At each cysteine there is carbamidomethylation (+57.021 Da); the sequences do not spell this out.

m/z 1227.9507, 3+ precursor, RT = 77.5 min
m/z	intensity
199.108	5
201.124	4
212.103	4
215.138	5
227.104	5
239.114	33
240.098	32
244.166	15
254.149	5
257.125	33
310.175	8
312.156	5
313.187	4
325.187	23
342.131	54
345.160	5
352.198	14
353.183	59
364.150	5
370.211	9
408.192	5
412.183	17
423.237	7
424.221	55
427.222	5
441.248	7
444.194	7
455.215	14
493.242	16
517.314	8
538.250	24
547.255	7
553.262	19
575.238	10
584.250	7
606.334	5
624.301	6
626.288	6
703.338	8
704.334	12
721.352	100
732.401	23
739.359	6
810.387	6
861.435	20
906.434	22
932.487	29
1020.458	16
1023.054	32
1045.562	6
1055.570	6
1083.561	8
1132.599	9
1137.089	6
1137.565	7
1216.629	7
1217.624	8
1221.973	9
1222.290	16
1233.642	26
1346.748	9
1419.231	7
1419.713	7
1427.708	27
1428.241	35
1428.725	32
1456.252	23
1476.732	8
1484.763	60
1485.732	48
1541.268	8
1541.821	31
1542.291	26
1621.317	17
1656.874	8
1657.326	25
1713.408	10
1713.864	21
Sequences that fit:
1. QQIACIGGPPNICLDRLENWITSLAESQLQTR | 0.99
Formula: C157H257N47O51S2; Calculated mass: 3680.8403 Da; Matched intensity: 49%; Backbone bonds with an ion: 17 of 31; Protein: Signal transducer and activator of transcription 3 (STAT3, P40763); Residues: 247-278; Protein's organism: Homo sapiens; Measured neutral mass: 3680.830 Da; Residues whose order the peaks leave open: P9-C13, L14-D15, R16-W20, S27-Q28, L29-R32
Explained peaks: 201.124 internal SL; 212.103 internal PN; 215.138 internal IT; 239.114 b2-H2O; 240.098 b2-NH3; 257.125 b2; 313.187 internal QIA; 325.187 internal PNI; 345.160 internal IAC; 352.198 b3-H2O; 353.183 b3-NH3; 370.211 b3; 423.237 b4-H2O; 424.221 b4-NH3; 441.248 b4; 517.314 y4; 584.250 b5-NH3; 732.401 y6; 810.387 b8-H2O; 861.435 y7; 932.487 y8; 1023.054 y17(2+); 1045.562 y9; 1132.599 y10; 1137.089 y19(2+); 1216.629 y11-NH3; 1217.624 y11-NH3+i; 1221.973 precursor-H2O(3+); 1222.290 precursor-NH3(3+); 1233.642 y11; 1346.748 y12; 1419.231 y24-NH3(2+); 1427.708 y24(2+); 1456.252 y25(2+); 1484.763 y26(2+); 1541.268 y27(2+); 1621.317 y28(2+)

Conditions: Sample source (organism): Homo sapiens. FLAG-M2 magnetic bead immunoprecipitation; on-bead urea denaturation, TCEP reduction, chloroacetamide alkylation, LysC/trypsin digestion, C18 stage tip cleanup (SP3 for detergent-containing samples); LC-MS/MS on Q Exactive. Experimental condition: strain: HUDEP-2. Protease used: trypsin. Instrument = Q Exactive; fragmentation = HCD.